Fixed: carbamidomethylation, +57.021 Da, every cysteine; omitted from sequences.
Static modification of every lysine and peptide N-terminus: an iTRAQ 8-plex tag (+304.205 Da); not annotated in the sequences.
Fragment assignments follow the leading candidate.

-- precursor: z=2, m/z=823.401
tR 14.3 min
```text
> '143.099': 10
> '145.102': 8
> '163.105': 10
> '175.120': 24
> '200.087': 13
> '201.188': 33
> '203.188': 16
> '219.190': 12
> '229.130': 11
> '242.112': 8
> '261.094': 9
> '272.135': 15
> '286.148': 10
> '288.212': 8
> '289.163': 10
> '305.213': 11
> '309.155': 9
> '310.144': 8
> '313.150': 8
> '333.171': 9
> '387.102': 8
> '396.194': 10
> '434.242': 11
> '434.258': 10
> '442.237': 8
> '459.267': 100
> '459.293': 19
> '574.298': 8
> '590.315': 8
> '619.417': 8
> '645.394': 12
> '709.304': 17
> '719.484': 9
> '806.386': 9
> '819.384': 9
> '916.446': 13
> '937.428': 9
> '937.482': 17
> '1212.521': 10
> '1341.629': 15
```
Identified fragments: y1+ (175.120); y2+ (289.163); y4+ (459.267); y5+ (574.298); y8+ (937.482); y10+ (1212.521); b1+ (434.258); b3+ (709.304); y2-NH3+ (272.135); y4-NH3+ (442.237); tag ion (305.213)
First choice: ECDYSIDGINR (confidence 99%)
Calculated mass: 1644.7720 Da
Bond coverage: 6 of 10

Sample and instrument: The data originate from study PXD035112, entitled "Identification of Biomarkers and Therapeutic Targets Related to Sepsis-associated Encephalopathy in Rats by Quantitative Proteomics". Origin (species): Rattus norvegicus. Experimental condition: strain: Sprague-Dawley; material: whole brain tissue; time: 24 h after surgery; mixed groups: cecal ligation and puncture sepsis and sham surgery. Enzyme: trypsin. The mass spectrometer was TripleTOF 5600.